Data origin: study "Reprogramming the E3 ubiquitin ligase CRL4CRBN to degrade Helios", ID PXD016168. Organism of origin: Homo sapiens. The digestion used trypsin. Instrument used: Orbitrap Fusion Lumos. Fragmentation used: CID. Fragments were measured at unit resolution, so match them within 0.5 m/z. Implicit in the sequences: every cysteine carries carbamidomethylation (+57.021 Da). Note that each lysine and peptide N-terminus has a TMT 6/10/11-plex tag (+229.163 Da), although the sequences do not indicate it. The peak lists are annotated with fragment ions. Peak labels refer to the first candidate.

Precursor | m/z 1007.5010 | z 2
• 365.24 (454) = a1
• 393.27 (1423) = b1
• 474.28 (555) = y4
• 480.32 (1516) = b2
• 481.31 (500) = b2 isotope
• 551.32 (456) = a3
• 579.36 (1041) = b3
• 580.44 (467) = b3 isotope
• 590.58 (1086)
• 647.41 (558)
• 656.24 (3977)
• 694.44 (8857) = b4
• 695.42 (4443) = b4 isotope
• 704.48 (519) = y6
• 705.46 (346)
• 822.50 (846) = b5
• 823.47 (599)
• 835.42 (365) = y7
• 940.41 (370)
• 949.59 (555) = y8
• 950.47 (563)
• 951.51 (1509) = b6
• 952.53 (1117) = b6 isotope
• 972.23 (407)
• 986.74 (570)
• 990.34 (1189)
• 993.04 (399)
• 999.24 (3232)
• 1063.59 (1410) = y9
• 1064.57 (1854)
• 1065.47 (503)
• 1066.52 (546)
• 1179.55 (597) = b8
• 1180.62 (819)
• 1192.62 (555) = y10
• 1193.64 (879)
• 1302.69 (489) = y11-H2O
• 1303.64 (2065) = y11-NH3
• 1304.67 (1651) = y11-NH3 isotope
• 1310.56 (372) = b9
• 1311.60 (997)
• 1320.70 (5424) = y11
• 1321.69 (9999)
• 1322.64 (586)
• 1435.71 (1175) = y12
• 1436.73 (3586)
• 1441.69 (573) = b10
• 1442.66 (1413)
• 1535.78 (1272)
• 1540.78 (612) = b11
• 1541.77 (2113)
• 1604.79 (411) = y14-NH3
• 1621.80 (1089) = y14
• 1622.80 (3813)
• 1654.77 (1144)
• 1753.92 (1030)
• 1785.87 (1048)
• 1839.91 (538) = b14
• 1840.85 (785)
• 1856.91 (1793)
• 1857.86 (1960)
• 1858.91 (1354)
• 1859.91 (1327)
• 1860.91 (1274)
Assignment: YSVDQENNMMVLVSR - high
Molecular formula: C82[13C]4H141N22[15N]O28S2 | Monoisotopic mass: 2012.9862 Da | Error: +0.6 ppm | Explained intensity: 44% | Backbone bonds with an ion: 12 of 14 | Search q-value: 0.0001 | Source protein: StAR-related lipid transfer protein 7, mitochondrial (STARD7, Q9NQZ5) | Location: 234-248 | Order not shown by the fragments: L12-S14